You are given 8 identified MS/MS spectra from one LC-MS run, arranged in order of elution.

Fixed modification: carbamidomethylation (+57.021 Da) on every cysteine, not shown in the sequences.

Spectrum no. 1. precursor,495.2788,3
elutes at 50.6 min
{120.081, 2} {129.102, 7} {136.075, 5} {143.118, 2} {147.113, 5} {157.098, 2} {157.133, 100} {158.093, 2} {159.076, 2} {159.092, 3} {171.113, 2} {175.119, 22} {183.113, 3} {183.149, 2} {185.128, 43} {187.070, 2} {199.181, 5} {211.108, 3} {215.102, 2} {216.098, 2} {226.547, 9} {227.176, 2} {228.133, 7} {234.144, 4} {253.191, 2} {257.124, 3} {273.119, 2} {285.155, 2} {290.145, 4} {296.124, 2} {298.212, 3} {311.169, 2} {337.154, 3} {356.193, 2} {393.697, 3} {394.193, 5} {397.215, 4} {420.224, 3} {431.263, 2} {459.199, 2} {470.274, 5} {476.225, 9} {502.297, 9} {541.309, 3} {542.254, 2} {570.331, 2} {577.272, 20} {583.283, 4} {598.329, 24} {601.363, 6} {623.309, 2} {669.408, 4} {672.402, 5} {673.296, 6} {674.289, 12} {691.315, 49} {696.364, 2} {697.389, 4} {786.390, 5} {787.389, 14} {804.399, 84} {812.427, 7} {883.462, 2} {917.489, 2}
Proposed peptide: RALEAGVDAVANAVK, probability 90%
Mods: none; Calculated monoisotopic mass: 1482.8154 Da; Share of listed intensity explained: 14%; Protein's organism: Fervidobacterium pennivorans; Order taken from the database: R1-E4, V7-D8, N12-V14
Labelled peaks: 129.102 = y1-H2O, 147.113 = y1, 431.263 = y4, 470.274 = b4, 502.297 = y5, 541.309 = b5, 570.331 = a6, 598.329 = b6, 601.363 = y6, 672.402 = y7, 812.427 = b8, 883.462 = b9
Likely interfering peptide: AILNTWDR [z=2] - 175.119 = y1, 185.128 = b2, 290.145 = y2, 298.212 = b3, 476.225 = y3, 577.272 = y4, 691.315 = y5, 804.399 = y6, 917.489 = y7

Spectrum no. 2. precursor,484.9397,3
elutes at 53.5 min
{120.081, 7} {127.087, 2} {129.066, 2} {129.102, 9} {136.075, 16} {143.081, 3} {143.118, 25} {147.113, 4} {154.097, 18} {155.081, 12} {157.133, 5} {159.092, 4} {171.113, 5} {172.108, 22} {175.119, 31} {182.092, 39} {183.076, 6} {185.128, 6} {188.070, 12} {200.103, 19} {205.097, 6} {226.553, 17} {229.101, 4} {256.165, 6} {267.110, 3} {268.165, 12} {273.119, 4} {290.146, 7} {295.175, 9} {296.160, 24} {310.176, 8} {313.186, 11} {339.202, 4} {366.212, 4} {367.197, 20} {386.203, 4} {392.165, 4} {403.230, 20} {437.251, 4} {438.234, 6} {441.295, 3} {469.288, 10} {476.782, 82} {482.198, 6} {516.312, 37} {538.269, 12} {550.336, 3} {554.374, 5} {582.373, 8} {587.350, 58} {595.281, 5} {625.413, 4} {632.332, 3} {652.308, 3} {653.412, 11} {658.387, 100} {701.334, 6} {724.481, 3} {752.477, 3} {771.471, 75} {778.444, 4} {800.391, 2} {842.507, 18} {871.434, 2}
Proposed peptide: LRAGAIAVYPMYK, probability 90%
Mods: none; Calculated monoisotopic mass: 1451.7959 Da; Share of listed intensity explained: 12%; Protein's organism: Fervidobacterium pennivorans; Order taken from the database: L1-A5, P10-M11
Labelled peaks: 127.087 = b2-NH3²⁺, 129.102 = y1-H2O, 136.075 = Y immonium, 147.113 = y1, 310.176 = y2, 441.295 = a5, 469.288 = b5, 538.269 = y4, 554.374 = a6, 582.373 = b6, 625.413 = a7, 653.412 = b7, 701.334 = y5, 724.481 = a8, 752.477 = b8, 871.434 = y7
Likely interfering peptide: QAIAALIDR [z=2] - 175.119 = y1, 200.103 = b2, 290.146 = y2, 313.186 = b3, 403.230 = y3, 516.312 = y4, 587.350 = y5, 658.387 = y6, 771.471 = y7, 842.507 = y8

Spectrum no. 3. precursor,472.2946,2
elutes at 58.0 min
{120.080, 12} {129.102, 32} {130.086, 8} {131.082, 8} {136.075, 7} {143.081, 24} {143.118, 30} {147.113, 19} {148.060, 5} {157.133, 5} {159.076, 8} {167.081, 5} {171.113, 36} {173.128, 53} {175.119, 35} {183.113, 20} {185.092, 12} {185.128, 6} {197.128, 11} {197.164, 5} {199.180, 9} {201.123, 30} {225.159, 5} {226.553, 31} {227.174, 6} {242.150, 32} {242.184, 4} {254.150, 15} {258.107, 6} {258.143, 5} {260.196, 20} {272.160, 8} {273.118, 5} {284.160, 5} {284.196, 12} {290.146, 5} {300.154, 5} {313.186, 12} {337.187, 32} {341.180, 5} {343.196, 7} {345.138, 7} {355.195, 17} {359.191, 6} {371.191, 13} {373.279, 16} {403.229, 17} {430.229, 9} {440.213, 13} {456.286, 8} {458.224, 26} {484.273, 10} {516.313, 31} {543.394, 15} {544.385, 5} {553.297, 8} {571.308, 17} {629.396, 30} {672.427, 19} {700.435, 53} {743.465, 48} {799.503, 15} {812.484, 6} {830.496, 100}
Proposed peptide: ISAEGLIIK, probability 99%
Mods: none; Calculated monoisotopic mass: 942.5750 Da; Share of listed intensity explained: 56%; Protein's organism: Fervidobacterium pennivorans; Order taken from the database: E4-G5
Labelled peaks: 129.102 = y1-H2O, 130.086 = y1-NH3, 131.082 = internal-SA-CO, 143.118 = internal-GL-CO, 147.113 = y1, 159.076 = internal-SA, 171.113 = internal-GL, 173.128 = a2, 183.113 = b2-H2O, 199.180 = internal-LI-CO, 201.123 = b2, 227.174 = internal-LI, 242.184 = y2-H2O, 254.150 = b3-H2O, 258.107 = internal-AEG, 260.196 = y2, 272.160 = b3, 284.196 = internal-GLI, 300.154 = internal-EGL, 345.138 = internal-SAEG, 371.191 = internal-AEGL, 373.279 = y3, 430.229 = a5, 440.213 = b5-H2O, 458.224 = b5, 553.297 = b6-H2O, 571.308 = b6, 672.427 = y6, 743.465 = y7, 812.484 = y8-H2O, 830.496 = y8
Likely interfering peptide: AAVAIILDR [z=2] - 143.081 = b2, 175.119 = y1, 242.150 = b3, 290.146 = y2, 313.186 = b4, 403.229 = y3, 516.313 = y4, 629.396 = y5, 700.435 = y6, 799.503 = y7

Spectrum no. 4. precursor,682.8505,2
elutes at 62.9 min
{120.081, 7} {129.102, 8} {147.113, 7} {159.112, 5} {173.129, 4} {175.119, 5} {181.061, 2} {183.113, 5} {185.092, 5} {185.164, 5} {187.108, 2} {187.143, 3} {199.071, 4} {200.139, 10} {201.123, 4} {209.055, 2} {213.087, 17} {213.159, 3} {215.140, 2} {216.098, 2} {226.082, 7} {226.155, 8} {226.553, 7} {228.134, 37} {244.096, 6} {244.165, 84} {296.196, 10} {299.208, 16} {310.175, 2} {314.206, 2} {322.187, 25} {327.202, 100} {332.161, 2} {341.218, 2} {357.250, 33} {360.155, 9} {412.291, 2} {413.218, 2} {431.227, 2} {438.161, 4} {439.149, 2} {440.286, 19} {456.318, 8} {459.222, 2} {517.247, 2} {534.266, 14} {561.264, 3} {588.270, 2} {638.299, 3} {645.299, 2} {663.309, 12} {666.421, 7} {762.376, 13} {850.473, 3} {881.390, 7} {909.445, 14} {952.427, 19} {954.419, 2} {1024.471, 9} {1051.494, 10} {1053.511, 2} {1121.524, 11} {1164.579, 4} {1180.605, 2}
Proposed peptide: VTLVANENYWR, probability 90%
Mods: none; Calculated monoisotopic mass: 1363.6884 Da; Share of listed intensity explained: 12%; Protein's organism: Fervidobacterium pennivorans; Order taken from the database: V1-T2, N6-E7, N8-W10
Labelled peaks: 173.129 = a2, 175.119 = y1, 183.113 = b2-H2O, 201.123 = b2, 296.196 = b3-H2O, 314.206 = b3, 517.247 = y8-H2O²⁺, 638.299 = y4, 881.390 = y6, 952.427 = y7, 1051.494 = y8, 1164.579 = y9
Likely interfering peptide: ENPDFVEPDFR [z=2] - 322.187 = y2, 534.266 = y4, 663.309 = y5, 762.376 = y6, 909.445 = y7, 1024.471 = y8, 1121.524 = y9

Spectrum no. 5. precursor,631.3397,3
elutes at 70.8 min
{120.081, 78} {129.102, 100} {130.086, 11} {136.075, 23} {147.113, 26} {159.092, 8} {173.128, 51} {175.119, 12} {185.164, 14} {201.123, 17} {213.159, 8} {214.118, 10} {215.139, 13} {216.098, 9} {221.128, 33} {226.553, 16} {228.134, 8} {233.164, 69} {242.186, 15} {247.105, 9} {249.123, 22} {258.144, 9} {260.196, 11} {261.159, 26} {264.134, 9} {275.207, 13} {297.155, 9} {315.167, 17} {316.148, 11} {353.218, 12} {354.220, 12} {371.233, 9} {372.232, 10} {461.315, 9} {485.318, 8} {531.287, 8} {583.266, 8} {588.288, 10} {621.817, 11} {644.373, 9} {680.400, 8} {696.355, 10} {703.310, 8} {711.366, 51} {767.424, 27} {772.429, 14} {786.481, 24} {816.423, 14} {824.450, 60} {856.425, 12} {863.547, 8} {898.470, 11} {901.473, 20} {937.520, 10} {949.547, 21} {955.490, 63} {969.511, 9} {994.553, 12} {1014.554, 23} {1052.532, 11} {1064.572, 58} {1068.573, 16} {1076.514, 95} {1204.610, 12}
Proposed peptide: FIVNTLKPYIDEHFR, probability 90%
Mods: none; Calculated monoisotopic mass: 1890.9992 Da; Share of listed intensity explained: 27%; Protein's organism: Fervidobacterium pennivorans; Order taken from the database: F1-I2, V3-L6, P8-I10, E12-F14
Labelled peaks: 120.081 = F immonium, 136.075 = Y immonium, 175.119 = y1, 233.164 = a2, 261.159 = b2, 297.155 = internal-VNT-H2O, 315.167 = internal-VNT, 588.288 = y4, 703.310 = y5, 816.423 = y13²⁺, 1076.514 = y8, 1204.610 = y9

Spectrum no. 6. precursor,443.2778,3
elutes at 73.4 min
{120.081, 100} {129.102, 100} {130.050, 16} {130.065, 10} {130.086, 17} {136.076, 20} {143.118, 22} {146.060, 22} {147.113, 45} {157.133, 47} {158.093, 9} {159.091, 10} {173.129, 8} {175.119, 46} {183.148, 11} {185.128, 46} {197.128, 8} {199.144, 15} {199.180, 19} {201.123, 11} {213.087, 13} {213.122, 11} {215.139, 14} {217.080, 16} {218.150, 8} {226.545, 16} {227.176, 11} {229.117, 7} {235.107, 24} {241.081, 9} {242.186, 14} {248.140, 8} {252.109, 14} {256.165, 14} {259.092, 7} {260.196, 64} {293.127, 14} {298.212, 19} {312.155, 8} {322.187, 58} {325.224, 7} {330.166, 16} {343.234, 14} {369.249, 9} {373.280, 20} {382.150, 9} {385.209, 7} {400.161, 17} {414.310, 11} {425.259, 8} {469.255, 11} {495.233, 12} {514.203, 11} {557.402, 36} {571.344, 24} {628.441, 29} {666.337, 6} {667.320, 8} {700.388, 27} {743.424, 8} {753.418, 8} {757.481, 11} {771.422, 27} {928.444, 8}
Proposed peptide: KITVEEAIAILK, probability 99%
Mods: none; Calculated monoisotopic mass: 1326.8123 Da; Share of listed intensity explained: 41%; Protein's organism: Fervidobacterium pennivorans; Order taken from the database: K1-I2, V4-E5, I8-A9
Labelled peaks: 129.102 = y1-H2O, 130.086 = y1-NH3, 147.113 = y1, 242.186 = b2, 256.165 = internal-AIA, 260.196 = y2, 298.212 = internal-IAI, 312.155 = internal-TVE-H2O, 325.224 = b3-H2O, 330.166 = internal-TVE, 343.234 = b3, 369.249 = internal-AIAI, 373.280 = y3, 385.209 = internal-EAIA, 557.402 = y5, 571.344 = b5, 628.441 = y6, 700.388 = b6, 743.424 = a7, 753.418 = b7-H2O, 757.481 = y7, 771.422 = b7

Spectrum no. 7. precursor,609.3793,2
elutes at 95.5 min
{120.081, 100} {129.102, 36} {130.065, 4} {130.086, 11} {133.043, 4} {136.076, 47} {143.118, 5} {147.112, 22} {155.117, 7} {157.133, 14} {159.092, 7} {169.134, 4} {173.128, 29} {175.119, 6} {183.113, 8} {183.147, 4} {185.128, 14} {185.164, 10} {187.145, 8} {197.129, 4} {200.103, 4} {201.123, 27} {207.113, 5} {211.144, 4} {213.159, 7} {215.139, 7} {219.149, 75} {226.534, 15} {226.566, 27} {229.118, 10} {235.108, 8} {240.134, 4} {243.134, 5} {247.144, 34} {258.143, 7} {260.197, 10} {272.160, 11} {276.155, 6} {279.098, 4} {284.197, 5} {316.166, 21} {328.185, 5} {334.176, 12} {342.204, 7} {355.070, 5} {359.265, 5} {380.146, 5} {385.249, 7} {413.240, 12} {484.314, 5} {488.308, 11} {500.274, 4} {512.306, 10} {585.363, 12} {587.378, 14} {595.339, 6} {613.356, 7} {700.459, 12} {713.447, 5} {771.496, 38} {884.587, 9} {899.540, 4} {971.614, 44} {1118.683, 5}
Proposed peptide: VFSIAIVEVLK, probability 99%
Mods: none; Calculated monoisotopic mass: 1216.7431 Da; Share of listed intensity explained: 71%; Protein's organism: Fervidobacterium pennivorans; Order taken from the database: none
Labelled peaks: 120.081 = F immonium, 129.102 = y1-H2O, 130.086 = y1-NH3, 147.112 = y1, 157.133 = internal-IA-CO, 173.128 = internal-SI-CO, 183.113 = internal-SI-H2O, 185.128 = internal-IA, 185.164 = internal-IV-CO, 201.123 = internal-SI, 207.113 = internal-FS-CO, 213.159 = internal-IV, 219.149 = a2, 229.118 = internal-VE, 235.108 = internal-FS, 247.144 = b2, 260.197 = y2, 272.160 = internal-SIA, 284.197 = internal-AIV, 316.166 = b3-H2O, 328.185 = internal-VEV, 334.176 = b3, 342.204 = internal-IVE, 359.265 = y3, 413.240 = internal-AIVE, 488.308 = y4, 587.378 = y5, 700.459 = y6, 771.496 = y7, 884.587 = y8, 971.614 = y9, 1118.683 = y10

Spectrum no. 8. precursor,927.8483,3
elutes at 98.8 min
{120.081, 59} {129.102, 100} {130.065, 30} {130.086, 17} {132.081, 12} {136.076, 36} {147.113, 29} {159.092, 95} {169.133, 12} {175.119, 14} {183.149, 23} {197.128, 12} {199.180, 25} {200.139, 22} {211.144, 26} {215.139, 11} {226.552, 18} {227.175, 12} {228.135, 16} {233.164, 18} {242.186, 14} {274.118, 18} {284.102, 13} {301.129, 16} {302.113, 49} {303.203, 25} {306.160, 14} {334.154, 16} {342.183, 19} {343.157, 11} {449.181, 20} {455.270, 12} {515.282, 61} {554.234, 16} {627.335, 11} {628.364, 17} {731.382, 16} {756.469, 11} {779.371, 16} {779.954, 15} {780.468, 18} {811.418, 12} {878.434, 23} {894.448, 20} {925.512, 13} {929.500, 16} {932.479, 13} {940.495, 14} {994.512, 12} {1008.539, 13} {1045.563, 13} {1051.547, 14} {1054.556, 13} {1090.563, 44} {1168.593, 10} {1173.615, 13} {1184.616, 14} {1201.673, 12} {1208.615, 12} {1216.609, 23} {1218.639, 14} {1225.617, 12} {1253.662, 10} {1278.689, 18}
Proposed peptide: LIPLMIINALNDKELPVYGTGQNVR, probability 90%
Mods: none; Calculated monoisotopic mass: 2780.5259 Da; Share of listed intensity explained: 13%; Order taken from the database: P3-I7, N8-L15, P16-V17, G19-V24
Labelled peaks: 136.076 = Y immonium, 175.119 = y1, 199.180 = a2, 227.175 = b2, 731.382 = y7, 894.448 = y8, 994.512 = y18²⁺, 1090.563 = y10

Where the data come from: The sample is from Fervidobacterium pennivorans DSM 9078. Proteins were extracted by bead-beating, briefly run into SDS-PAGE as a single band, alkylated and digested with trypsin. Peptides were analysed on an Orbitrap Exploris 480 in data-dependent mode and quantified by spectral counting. Experimental condition: strain: DSM 9078; genome: CP003260. The digest was prepared with trypsin. MS/MS acquired on Orbitrap Exploris 480.